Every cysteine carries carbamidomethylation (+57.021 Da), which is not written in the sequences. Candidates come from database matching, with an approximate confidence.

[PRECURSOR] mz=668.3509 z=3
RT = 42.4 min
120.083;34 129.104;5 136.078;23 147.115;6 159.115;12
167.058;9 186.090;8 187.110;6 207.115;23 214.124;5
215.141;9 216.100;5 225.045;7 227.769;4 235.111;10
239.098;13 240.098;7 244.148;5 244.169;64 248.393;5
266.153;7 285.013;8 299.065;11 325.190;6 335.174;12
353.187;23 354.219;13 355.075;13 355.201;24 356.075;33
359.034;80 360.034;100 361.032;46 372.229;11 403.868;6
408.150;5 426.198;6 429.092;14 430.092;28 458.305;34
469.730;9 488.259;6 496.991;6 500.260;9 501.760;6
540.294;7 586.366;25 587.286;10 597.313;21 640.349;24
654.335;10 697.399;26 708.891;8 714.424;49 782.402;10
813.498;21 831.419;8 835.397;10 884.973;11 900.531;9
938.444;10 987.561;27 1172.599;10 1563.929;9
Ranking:
  FSPPASPFGQSSVQTIQPK (confidence 99%)
Monoisotopic mass: 2002.0160 Da; Mass error: +7.4 ppm; Intensity explained: 41%; Backbone bonds with an ion: 12 of 18; Order not fixed by the main ion series: F1-S2, P3-A5, P7-F8, G9-Q10, T15-I16
Ion assignments: 120.08 [imm F], 129.10 [y1-H2O], 147.12 [y1], 207.12 [a2], 235.11 [b2], 244.17 [y2], 266.15 [PPA internal], 353.19 [SPPA internal], 354.22 [y3-H2O], 355.20 [y3-NH3], 372.23 [y3], 500.26 [b5], 586.37 [y5], 587.29 [b6], 597.31 [PPASPF internal], 697.40 [y6-NH3], 708.89 [y13++], 714.42 [y6], 813.50 [y7], 831.42 [b8], 884.97 [y17++], 900.53 [y8], 987.56 [y9]

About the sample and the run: The biological material was derived from Homo sapiens. For these spectra the fragmentation method was HCD.